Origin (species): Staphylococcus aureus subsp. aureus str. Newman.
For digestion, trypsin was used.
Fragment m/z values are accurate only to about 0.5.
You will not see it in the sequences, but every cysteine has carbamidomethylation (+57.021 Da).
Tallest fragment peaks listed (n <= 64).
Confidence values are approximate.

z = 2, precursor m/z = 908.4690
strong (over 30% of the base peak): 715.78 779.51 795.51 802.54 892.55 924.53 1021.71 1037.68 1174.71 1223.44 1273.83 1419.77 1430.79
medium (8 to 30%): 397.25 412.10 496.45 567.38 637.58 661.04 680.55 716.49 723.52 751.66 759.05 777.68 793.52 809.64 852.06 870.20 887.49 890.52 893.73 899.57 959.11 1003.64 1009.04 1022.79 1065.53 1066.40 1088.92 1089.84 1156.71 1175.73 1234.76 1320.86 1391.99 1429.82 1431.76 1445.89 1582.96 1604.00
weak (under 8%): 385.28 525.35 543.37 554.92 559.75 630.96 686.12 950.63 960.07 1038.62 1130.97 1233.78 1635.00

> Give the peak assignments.
397.25 → y3
496.45 → y4
525.35 → b6-H2O
543.37 → b6
559.75 → b11(2+)
567.38 → y5
637.58 → y11(2+)
661.04 → b13(2+)
680.55 → y6-H2O
686.12 → y12-H2O(2+)
723.52 → y13(2+)
759.05 → y14(2+)
779.51 → b8
795.51 → y7
802.54 → y15(2+)
852.06 → y16(2+)
892.55 → b9
893.73 → b9 M+1
899.57 → prec-H2O(2+)
924.53 → y8
1003.64 → b10-H2O
1021.71 → b10
1022.79 → b10 M+1
1037.68 → y9
1038.62 → y9 M+1
1156.71 → y10-H2O
1174.71 → y10
1175.73 → y10 M+1
1273.83 → y11
1320.86 → b13
1419.77 → b14
1445.89 → y13
1582.96 → b15
1604.00 → y15

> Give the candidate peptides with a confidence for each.
#1 IVSAGDVHLEPMAVYSK - 99%

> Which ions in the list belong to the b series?
b6, b8, b9, b10, b11, b13, b14 and b15.

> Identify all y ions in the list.
y3, y4, y5, y7, y8, y9, y10, y11, y13, y14, y15 and y16.

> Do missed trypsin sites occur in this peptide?
Missed sites: 0.